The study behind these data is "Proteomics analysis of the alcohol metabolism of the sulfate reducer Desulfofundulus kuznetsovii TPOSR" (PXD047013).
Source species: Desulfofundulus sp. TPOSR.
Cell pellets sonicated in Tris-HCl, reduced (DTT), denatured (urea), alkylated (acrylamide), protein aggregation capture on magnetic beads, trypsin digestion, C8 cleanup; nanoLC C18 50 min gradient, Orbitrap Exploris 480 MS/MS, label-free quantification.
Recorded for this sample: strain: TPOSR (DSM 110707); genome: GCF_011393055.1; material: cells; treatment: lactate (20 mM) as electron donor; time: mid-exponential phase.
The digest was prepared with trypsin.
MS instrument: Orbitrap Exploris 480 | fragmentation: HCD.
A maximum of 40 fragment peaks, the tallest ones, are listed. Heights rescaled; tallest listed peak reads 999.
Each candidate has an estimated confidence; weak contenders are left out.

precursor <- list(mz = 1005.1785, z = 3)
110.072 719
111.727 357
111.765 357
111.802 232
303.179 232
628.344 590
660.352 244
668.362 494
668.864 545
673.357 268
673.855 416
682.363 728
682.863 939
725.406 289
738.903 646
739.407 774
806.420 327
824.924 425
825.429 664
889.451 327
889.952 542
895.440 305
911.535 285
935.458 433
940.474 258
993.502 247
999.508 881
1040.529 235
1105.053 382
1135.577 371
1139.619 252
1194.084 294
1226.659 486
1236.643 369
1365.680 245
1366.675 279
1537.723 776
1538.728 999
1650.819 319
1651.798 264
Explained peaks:
ion	m/z
imm. H	110.072
y3	303.179
b6	628.344
b13-H2O++	673.357
b13-NH3++	673.855
b13++	682.363
b13++ iso1	682.863
b14++	738.903
b14++ iso1	739.407
y7	806.420
b16++	824.924
b16++ iso1	825.429
b17++	889.451
b17++ iso1	889.952
b9	911.535
y8	935.458
parent-NH3+++	999.508
y10	1135.577
b11	1139.619
b12	1226.659
y11	1236.643
y12	1365.680
y12 iso1	1366.675
y14	1537.723
y14 iso1	1538.728
y15	1650.819
Proposed sequence: SLGRVDGLINNSHLGDETTVEFVQEGAR (confidence 90%)
Mods: none; Measured neutral mass: 3012.514 Da; Residues whose order the peaks leave open: S1-D6, G7-I9, G15-D16, T19-V20, F22-E25, G26-R28